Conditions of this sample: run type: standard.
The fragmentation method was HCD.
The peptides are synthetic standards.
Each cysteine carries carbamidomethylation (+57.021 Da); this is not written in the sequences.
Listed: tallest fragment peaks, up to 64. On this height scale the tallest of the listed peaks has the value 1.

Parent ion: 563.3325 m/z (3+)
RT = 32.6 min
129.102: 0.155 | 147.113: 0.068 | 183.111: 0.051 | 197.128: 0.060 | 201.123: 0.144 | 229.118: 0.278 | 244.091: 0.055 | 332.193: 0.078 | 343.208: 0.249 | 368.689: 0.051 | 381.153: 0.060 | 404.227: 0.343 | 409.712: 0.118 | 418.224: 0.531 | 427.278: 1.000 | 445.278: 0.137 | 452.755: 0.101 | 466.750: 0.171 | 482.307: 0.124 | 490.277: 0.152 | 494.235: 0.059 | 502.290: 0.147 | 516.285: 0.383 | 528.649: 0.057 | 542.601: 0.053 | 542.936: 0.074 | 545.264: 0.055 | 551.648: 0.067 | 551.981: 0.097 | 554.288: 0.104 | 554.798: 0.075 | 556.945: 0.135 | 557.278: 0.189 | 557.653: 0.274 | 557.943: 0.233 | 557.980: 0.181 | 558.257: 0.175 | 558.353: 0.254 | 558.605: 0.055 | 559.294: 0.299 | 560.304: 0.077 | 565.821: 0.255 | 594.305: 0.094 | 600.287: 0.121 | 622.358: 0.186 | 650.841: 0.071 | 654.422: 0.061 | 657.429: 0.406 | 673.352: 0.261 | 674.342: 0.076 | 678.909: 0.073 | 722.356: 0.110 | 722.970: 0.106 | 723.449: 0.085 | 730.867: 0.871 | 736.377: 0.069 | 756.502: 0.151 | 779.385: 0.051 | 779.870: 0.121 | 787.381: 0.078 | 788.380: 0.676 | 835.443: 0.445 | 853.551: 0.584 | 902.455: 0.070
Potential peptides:
- NEHIKNVPVVLLANK, secure, 99%
Modifications: none
Elemental formula: C76H130N22O21
Precursor error: -1.4 ppm
Matched intensity: 48%
Bond coverage: 11 of 14
Peak annotations:
129.102: 0.155 <y1-H2O> | 147.113: 0.068 <y1> | 183.111: 0.051 <?> | 197.128: 0.060 <int. VP> | 201.123: 0.144 <?> | 229.118: 0.278 <?> | 244.091: 0.055 <b2> | 332.193: 0.078 <y3> | 343.208: 0.249 <?> | 368.689: 0.051 <b6++> | 381.153: 0.060 <b3> | 404.227: 0.343 <?> | 409.712: 0.118 <b7-NH3++> | 418.224: 0.531 <b7++> | 427.278: 1.000 <y8++> | 445.278: 0.137 <y4> | 452.755: 0.101 <?> | 466.750: 0.171 <b8++> | 482.307: 0.124 <y13+++> | 490.277: 0.152 <?> | 494.235: 0.059 <b4> | 502.290: 0.147 <?> | 516.285: 0.383 <b9++> | 528.649: 0.057 <?> | 542.601: 0.053 <?> | 542.936: 0.074 <?> | 545.264: 0.055 <?> | 551.648: 0.067 <?> | 551.981: 0.097 <?> | 554.288: 0.104 <?> | 554.798: 0.075 <?> | 556.945: 0.135 <?> | 557.278: 0.189 <?> | 557.653: 0.274 <precursor-NH3+++> | 557.943: 0.233 <?> | 557.980: 0.181 <?> | 558.257: 0.175 <?> | 558.353: 0.254 <y5> | 558.605: 0.055 <?> | 559.294: 0.299 <?> | 560.304: 0.077 <?> | 565.821: 0.255 <b10++> | 594.305: 0.094 <?> | 600.287: 0.121 <?> | 622.358: 0.186 <b11++> | 650.841: 0.071 <?> | 654.422: 0.061 <y12++> | 657.429: 0.406 <y6> | 673.352: 0.261 <?> | 674.342: 0.076 <?> | 678.909: 0.073 <b12++> | 722.356: 0.110 <?> | 722.970: 0.106 <?> | 723.449: 0.085 <?> | 730.867: 0.871 <?> | 736.377: 0.069 <b6> | 756.502: 0.151 <y7> | 779.385: 0.051 <?> | 779.870: 0.121 <?> | 787.381: 0.078 <?> | 788.380: 0.676 <?> | 835.443: 0.445 <b7> | 853.551: 0.584 <y8> | 902.455: 0.070 <?>